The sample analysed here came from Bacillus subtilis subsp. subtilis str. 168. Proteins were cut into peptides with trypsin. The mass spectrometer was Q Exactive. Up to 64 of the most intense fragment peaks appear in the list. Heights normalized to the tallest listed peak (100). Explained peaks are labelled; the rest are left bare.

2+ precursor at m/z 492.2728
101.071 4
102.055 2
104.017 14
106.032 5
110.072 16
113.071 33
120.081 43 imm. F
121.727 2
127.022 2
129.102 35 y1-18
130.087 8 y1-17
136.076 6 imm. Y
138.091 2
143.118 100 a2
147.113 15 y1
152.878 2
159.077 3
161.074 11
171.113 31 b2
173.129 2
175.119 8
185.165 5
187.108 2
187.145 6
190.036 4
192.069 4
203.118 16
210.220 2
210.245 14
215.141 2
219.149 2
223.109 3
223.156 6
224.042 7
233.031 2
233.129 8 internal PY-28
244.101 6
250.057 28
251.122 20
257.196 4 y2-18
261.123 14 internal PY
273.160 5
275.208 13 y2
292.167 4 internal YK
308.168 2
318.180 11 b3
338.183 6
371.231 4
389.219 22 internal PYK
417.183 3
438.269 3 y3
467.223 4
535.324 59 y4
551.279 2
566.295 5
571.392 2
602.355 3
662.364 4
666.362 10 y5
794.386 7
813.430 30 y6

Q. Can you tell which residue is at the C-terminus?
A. The residue is lysine (K).

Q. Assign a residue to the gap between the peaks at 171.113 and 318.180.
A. It works out to 147.067, which fits phenylalanine (F) (residue mass 147.068).

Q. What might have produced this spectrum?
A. AVFMPYKK (confidence 99%)

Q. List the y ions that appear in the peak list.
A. y1, y2, y3, y4, y5 and y6.

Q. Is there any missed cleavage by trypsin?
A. Yes; the enzyme missed 1, after K7.

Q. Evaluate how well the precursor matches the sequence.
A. 0.0 ppm, based on a calculated m/z of 492.2728.

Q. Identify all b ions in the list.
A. b2 and b3.